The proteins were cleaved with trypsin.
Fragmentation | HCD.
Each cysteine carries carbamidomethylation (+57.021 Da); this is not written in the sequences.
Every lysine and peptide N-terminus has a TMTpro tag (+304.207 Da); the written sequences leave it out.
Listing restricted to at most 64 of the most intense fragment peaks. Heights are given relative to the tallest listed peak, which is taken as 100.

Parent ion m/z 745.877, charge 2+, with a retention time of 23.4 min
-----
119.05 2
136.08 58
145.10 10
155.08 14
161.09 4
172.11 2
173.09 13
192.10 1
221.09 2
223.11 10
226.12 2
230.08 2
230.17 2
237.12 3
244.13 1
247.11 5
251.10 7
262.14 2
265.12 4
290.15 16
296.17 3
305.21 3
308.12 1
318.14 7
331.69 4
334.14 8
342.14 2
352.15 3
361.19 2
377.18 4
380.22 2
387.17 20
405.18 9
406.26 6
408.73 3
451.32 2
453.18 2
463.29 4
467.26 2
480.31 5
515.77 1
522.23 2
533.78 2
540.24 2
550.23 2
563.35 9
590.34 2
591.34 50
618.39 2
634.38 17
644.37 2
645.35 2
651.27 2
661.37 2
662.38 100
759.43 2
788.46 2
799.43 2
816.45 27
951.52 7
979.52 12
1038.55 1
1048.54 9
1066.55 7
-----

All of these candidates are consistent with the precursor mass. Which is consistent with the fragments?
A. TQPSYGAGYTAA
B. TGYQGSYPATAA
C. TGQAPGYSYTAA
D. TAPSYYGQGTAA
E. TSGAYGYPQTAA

C: TGQAPGYSYTAA.

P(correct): 99%
Explained peaks: immonium Y (136.08), internal TA-CO (145.10), internal PG (155.08), y2 (161.09), internal TA (173.09), internal GY (221.09), internal YS-CO (223.11), internal APG (226.12), internal YT-CO (237.12), y3-H2O (244.13), internal YT-H2O (247.11), internal YS (251.10), y3 (262.14), internal YT (265.12), intact tag (305.21), internal GYS (308.12), internal PGY (318.14), internal SYT-H2O (334.14), internal SYT (352.15), internal PGYS (405.18), b1 (406.26), b2 (463.29), a3 (563.35), b3 (591.34), a4 (634.38), b4-H2O (644.37), b4-NH3 (645.35), b4 (662.38), b5 (759.43), a6 (788.46), b6-NH3 (799.43), b6 (816.45), a7 (951.52), b7 (979.52), a8 (1038.55), b8-H2O (1048.54), b8 (1066.55)